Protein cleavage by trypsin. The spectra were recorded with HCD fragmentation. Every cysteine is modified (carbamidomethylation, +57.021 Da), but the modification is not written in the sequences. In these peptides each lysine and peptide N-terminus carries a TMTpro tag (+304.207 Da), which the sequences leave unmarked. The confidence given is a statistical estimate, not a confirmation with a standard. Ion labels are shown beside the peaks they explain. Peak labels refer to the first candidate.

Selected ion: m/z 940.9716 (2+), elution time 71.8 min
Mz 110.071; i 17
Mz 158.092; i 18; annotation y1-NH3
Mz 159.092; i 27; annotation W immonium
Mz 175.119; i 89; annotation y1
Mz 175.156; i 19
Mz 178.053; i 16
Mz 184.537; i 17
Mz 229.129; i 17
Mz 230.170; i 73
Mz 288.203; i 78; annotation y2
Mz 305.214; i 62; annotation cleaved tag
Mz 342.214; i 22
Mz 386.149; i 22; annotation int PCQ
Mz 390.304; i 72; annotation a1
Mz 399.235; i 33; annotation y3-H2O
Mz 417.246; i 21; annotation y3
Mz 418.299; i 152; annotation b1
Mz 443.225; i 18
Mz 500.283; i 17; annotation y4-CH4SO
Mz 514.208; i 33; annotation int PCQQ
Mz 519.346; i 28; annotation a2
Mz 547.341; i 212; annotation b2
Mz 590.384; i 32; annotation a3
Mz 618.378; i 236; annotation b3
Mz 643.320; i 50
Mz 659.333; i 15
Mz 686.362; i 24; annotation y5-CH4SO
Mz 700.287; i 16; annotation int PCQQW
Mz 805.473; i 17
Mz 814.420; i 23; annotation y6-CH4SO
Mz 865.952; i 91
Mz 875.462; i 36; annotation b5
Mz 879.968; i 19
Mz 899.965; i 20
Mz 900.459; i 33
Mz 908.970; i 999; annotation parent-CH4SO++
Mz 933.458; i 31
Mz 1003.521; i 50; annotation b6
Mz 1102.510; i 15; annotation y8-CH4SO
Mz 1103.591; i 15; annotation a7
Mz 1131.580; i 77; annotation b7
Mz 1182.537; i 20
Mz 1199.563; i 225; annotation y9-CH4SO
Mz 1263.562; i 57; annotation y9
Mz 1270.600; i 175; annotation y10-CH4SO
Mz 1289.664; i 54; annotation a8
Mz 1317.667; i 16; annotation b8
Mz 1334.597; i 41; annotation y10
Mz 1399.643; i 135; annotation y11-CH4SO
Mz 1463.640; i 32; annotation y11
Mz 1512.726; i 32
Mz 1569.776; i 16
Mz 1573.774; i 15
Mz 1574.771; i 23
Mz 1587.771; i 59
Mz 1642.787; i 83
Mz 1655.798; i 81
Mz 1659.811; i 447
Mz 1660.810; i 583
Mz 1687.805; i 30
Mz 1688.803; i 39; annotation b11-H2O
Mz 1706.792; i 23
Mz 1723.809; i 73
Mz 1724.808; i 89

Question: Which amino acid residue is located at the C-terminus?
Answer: R, arginine.

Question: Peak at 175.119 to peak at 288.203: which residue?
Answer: Peak-to-peak difference 113.084; matches leucine or isoleucine (L/I), residue mass 113.084.

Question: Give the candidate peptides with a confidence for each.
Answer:
1. LEAPCQQWM(ox)ELR (almost certain, 99%)

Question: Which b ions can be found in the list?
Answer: b1, b2, b3, b5, b6, b7 and b8.

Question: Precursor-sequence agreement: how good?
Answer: The computed m/z is 940.9695; the error is therefore +2.2 ppm.

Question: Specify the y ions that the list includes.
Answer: y1, y2, y3, y9, y10 and y11.